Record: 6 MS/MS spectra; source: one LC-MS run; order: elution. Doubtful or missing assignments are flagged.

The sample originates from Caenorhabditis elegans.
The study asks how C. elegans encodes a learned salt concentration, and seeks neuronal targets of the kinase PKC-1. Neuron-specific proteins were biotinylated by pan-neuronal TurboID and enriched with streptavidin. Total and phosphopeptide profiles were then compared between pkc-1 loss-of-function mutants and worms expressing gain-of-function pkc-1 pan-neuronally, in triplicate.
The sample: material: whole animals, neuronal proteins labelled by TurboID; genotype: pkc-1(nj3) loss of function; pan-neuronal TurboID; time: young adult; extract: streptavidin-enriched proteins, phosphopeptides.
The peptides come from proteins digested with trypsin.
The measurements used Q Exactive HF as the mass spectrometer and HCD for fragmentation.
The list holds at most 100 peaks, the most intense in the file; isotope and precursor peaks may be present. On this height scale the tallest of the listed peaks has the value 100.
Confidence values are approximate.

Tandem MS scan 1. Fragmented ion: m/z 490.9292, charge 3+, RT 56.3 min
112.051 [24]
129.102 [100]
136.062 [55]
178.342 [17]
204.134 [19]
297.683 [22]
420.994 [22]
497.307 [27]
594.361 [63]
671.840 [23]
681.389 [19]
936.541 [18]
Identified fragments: 129.102 y1-H2O | 204.134 y2 | 297.683 y6²⁺ | 497.307 y5 | 594.361 y6 | 671.840 y13²⁺ | 681.389 y7
Possible sequences:
1. KPAKS[Phospho]PTSPPPVGK (moderate, 80%)
2. KPAKSPTS[Phospho]PPPVGK (very weak, 5%)
Protein's organism: Caenorhabditis elegans
Neutral mass: 1469.766 Da

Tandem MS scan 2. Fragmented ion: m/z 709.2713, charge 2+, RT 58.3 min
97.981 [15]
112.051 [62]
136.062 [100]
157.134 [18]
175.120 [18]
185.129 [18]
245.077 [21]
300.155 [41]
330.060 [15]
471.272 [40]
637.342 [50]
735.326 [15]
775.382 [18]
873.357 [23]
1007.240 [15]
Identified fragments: 157.134 a2 | 175.120 y1 | 185.129 b2 | 245.077 int. DE | 300.155 b3 | 471.272 y4 | 637.342 y6-H3PO4 | 735.326 y6
Possible sequences:
1. LADESS[Phospho]PS[Phospho]PAQR (moderate, 70%)
2. LADES[Phospho]SPS[Phospho]PAQR (very weak, 15%)
Protein's organism: Caenorhabditis elegans
Neutral mass: 1416.528 Da

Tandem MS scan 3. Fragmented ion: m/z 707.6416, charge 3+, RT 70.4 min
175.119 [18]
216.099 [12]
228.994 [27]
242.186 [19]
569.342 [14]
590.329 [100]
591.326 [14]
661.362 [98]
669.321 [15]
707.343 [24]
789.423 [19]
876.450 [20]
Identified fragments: 175.119 y1 | 216.099 int. SQ | 242.186 b2 | 590.329 y6 | 661.362 y7 | 789.423 y8 | 876.450 y9
Possible sequences:
1. IKS[Phospho]PVES[Phospho]PC[Carbamidomethyl]SSQAGASSLR (moderate, 70%)
2. IKSPVES[Phospho]PC[Carbamidomethyl]S[Phospho]SQAGASSLR (very weak, 10%)
3. IKS[Phospho]PVESPC[Carbamidomethyl]S[Phospho]SQAGASSLR (very weak, 5%)
Protein's organism: Caenorhabditis elegans
Neutral mass: 2119.903 Da

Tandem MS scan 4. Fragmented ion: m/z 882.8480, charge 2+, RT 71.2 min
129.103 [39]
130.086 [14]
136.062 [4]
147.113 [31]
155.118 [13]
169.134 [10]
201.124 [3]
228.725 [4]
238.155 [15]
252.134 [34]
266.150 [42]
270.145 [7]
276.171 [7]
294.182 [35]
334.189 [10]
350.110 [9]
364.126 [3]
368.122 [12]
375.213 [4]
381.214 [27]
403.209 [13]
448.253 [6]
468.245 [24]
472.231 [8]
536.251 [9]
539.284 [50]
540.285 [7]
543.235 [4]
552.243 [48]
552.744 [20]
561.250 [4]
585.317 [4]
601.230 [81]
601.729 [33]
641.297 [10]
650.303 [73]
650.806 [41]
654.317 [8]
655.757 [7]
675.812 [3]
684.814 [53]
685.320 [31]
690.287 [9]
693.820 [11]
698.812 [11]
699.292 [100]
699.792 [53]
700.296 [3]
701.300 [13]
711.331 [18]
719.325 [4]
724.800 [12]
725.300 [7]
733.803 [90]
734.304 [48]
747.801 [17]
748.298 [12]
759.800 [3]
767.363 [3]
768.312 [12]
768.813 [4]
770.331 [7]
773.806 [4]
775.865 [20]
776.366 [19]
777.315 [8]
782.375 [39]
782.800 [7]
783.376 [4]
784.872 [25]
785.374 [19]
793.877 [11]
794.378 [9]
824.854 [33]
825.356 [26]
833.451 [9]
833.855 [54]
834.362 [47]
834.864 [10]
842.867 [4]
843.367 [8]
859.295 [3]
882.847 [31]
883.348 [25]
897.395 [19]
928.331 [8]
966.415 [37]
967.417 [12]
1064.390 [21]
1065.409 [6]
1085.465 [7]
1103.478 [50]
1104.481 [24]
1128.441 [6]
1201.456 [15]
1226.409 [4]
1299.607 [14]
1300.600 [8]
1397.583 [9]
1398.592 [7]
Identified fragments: 129.103 y1-H2O | 130.086 y1-NH3 | 147.113 y1 | 201.124 b2 | 270.145 b3-H3PO4 | 276.171 y2-H2O | 294.182 y2 | 334.189 int. PVH | 350.110 b3-H2O | 364.126 int. S[Phospho]PV | 368.122 b3 | 381.214 y3 | 468.245 y4 | 539.284 y5 | 540.285 y5 iso1 | 552.243 y11-H3PO4²⁺ | 552.744 y11-H3PO4²⁺ iso1 | 601.230 y11²⁺ | 601.729 y11²⁺ iso1 | 650.303 y13-H3PO4²⁺ | 650.806 y13-H3PO4²⁺ iso1 | 654.317 y6 | 690.287 y13-H2O²⁺ | 699.292 y13²⁺ | 699.792 y13²⁺ iso1 | 700.296 y13²⁺ iso2 | 701.300 b6 | 711.331 y7 | 733.803 y14-H3PO4²⁺ | 734.304 y14-H3PO4²⁺ iso1 | 770.331 b7-H3PO4 | 777.315 y15-H3PO4²⁺ | 782.375 y8 | 782.800 y14²⁺ | 783.376 y8 iso1 | 833.855 prec-H3PO4²⁺ | 834.362 prec-H3PO4²⁺ iso1 | 834.864 prec-H3PO4²⁺ iso2 | 882.847 prec²⁺ | 883.348 prec²⁺ iso1 | 897.395 y9 | 966.415 y10-H3PO4 | 967.417 y10-H3PO4 iso1 | 1064.390 y10 | 1103.478 y11-H3PO4 | 1104.481 y11-H3PO4 iso1 | 1128.441 b11-H3PO4 | 1201.456 y11 | 1226.409 b11 | 1299.607 y13-H3PO4 | 1300.600 y13-H3PO4 iso1 | 1397.583 y13 | 1398.592 y13 iso1
Possible sequences:
1. ISS[Phospho]PVHS[Phospho]DAGDASSFK (very strong, 98%)
Protein's organism: Caenorhabditis elegans
Neutral mass: 1763.681 Da
Residues the ladder does not order: I1-S2, P4-V5

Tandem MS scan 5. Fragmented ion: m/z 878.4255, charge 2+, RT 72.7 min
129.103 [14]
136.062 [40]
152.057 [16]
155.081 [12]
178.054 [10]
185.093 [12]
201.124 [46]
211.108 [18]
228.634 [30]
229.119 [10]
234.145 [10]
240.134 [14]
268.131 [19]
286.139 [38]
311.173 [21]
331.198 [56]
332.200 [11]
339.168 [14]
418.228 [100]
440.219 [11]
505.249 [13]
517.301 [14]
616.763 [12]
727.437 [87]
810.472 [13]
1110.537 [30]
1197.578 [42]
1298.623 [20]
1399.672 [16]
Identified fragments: 129.103 y1-H2O | 185.093 int. SP | 201.124 a2 | 211.108 b2-H2O | 229.119 b2 | 234.145 y2 | 268.131 b3-H2O | 286.139 b3 | 331.198 y3 | 332.200 y3 iso1 | 339.168 b4-H2O | 418.228 y4 | 440.219 b5-H2O | 505.249 y9²⁺ | 517.301 y5 | 727.437 y7 | 810.472 y8-H3PO4 | 1110.537 y10 | 1197.578 y11 | 1298.623 y12 | 1399.672 y13
Possible sequences:
1. EVGATTSTTT[Phospho]PIVSPSK (strong, 95%)
Protein's organism: Caenorhabditis elegans
Neutral mass: 1754.836 Da
Residues the ladder does not order: E1-V2, T9-T10, P11-I12, S16-K17

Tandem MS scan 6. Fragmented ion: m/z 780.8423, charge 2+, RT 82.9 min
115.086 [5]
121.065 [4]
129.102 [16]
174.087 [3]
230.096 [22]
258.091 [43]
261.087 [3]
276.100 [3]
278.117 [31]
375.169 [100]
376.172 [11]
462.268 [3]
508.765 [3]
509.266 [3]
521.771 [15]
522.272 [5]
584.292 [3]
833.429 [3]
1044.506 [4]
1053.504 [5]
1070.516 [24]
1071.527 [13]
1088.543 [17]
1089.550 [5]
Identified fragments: 230.096 int. PC[Carbamidomethyl]-CO | 258.091 int. PC[Carbamidomethyl] | 278.117 y2 | 375.169 y3 | 376.172 y3 iso1 | 462.268 b4 | 833.429 b7 | 1088.543 b10-H3PO4 | 1089.550 b10-H3PO4 iso1
Possible sequences:
1. KYGINQET[Phospho]TAPC[Carbamidomethyl]V (weak, 45%)
2. KYGINQETT[Phospho]APC[Carbamidomethyl]V (weak, 45%)
Protein's organism: Caenorhabditis elegans
Neutral mass: 1559.670 Da